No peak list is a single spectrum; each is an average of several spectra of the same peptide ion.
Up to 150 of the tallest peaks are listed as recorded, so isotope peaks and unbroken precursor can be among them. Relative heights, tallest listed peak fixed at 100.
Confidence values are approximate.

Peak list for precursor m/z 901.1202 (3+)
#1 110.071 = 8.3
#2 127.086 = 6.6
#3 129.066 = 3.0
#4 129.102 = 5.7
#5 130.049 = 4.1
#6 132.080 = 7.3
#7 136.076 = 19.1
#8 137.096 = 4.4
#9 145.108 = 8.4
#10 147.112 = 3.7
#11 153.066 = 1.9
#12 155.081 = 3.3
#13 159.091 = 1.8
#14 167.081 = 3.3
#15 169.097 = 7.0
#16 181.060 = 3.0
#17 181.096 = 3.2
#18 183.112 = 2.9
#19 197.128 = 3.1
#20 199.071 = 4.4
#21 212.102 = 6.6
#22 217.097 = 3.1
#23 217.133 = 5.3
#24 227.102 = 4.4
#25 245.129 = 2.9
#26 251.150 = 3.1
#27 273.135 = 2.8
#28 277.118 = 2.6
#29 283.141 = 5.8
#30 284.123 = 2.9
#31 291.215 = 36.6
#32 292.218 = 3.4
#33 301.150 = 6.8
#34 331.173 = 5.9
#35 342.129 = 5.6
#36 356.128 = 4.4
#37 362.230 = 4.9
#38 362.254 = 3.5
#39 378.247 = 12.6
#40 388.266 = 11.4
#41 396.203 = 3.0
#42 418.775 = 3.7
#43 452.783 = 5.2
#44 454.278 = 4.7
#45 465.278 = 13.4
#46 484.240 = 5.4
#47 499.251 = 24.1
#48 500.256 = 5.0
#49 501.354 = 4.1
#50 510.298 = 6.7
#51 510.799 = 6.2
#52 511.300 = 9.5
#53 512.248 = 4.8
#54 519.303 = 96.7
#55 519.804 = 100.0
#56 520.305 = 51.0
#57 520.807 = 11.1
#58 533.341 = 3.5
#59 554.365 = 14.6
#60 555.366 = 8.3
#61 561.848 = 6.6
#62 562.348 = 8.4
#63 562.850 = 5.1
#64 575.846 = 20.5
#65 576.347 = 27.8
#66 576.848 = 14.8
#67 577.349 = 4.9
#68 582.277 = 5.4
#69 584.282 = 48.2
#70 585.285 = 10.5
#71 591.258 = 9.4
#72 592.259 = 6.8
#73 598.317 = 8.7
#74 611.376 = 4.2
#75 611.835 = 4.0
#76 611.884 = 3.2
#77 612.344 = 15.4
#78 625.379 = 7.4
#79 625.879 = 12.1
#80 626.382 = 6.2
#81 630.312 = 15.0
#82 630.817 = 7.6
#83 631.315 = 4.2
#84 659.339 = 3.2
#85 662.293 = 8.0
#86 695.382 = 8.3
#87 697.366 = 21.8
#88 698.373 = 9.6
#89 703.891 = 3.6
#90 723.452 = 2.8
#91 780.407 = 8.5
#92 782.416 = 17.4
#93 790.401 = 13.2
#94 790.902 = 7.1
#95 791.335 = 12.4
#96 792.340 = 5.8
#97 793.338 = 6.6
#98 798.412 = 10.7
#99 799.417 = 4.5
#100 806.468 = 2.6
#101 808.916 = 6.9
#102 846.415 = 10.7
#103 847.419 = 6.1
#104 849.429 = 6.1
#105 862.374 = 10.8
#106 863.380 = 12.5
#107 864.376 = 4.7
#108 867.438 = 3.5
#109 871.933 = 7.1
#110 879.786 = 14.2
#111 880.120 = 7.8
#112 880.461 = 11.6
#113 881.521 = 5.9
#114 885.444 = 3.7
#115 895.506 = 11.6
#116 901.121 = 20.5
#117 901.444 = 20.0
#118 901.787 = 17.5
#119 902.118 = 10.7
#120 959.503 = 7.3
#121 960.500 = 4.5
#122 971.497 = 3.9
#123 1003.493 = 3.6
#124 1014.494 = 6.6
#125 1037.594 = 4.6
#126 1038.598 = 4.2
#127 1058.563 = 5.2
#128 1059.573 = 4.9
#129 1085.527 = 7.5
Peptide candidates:
#1 (itraq4)-YFEITSEAPFLHYLSM(ox)FSSK(itraq4), probability 99%
Formula: C122[13C]6H185N25[15N]2O35S | Monoisotopic mass: 2700.3389 Da | Share of listed intensity explained: 40% | Backbone bonds with an ion: 14 of 19 | Order not fixed by the main ion series: Y1-E3, P9-L11, S15-M16
Ion assignments: 110.07 = imm. H, 136.08 = imm. Y, 145.11 = cleaved tag, 291.22 = y1, 292.22 = y1 M+1, 378.25 = y2, 465.28 = y3, 584.28 = b3, 585.29 = b3 M+1, 598.32 = y9-CH4SO 2+, 612.34 = y4, 630.31 = y9 2+, 630.82 = y9 2+ M+1, 631.32 = y9 2+ M+2, 695.38 = y5-CH4SO, 697.37 = b4, 698.37 = b4 M+1, 780.41 = b5-H2O, 782.42 = y6-CH4SO, 790.40 = b12 2+, 790.90 = b12 2+ M+1, 798.41 = b5, 799.42 = b5 M+1, 808.92 = y12 2+, 846.42 = y6, 847.42 = y6 M+1, 867.44 = b6-H2O, 871.93 = b13 2+, 879.79 = p-CH4SO 3+, 880.12 = p-CH4SO 3+ M+1, 880.46 = p-CH4SO 3+ M+2, 885.44 = b6, 895.51 = y7-CH4SO, 901.12 = p 3+, 901.44 = p 3+ M+1, 901.79 = p 3+ M+2, 902.12 = p 3+ M+3, 959.50 = y7, 960.50 = y7 M+1, 1014.49 = b7, 1058.56 = y8-CH4SO, 1059.57 = y8-CH4SO M+1, 1085.53 = b8

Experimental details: Organism(s): Plasmodium falciparum. Which fragmentation method? HCD.